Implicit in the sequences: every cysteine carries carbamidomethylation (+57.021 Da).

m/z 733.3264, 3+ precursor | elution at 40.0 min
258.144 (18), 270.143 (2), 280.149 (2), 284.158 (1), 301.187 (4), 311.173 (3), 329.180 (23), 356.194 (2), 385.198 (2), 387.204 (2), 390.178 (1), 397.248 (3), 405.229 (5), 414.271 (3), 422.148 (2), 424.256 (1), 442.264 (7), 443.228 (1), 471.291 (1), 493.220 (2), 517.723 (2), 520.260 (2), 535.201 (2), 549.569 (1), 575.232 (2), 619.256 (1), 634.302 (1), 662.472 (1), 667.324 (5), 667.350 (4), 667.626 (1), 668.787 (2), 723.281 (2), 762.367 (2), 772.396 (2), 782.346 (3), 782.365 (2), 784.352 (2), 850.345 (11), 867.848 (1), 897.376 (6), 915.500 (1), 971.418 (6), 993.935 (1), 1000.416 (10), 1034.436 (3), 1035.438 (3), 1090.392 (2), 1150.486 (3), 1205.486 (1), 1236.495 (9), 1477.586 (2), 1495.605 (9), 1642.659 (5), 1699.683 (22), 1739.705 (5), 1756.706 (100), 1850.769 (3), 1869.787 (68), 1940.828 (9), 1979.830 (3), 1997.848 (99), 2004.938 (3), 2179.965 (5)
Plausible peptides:
1. SLGAIGGFCVSDHDDFDVMR: confident, 99%
Chemical formula: C93H140N26O32S2 | Precursor mass error: +0.2 ppm | Explained intensity: 83% | Cleavages seen: 15 of 19 | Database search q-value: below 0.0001 | Protein match: Serine palmitoyltransferase (spt, A0A0H3C7E9) | Taxon: Caulobacter vibrioides
Fragment annotation:
mz,ion
405.229,y3
520.260,y4
667.324,y5
782.346,y6
897.376,y7
1034.436,y8
517.723,y8++
575.232,y9++
1236.495,y10
1495.605,y12
1642.659,y13
1699.683,y14
850.345,y14++
1756.706,y15
1869.787,y16
1940.828,y17
1997.848,y18
258.144,b3
329.180,b4
442.264,b5
1477.586,y12-H2O
1979.830,y18-H2O
311.173,b4-H2O
424.256,b5-H2O
301.187,a4
414.271,a5
422.148,internal GGFC
1035.438,y8 iso1

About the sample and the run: The analysed material came from Caulobacter vibrioides NA1000. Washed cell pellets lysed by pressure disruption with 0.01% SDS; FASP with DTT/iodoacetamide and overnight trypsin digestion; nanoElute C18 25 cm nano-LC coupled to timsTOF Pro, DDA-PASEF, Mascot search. Sample details: strain: NA1000; material: whole cells. Protease used: trypsin. Spectrometer: timsTOF Pro.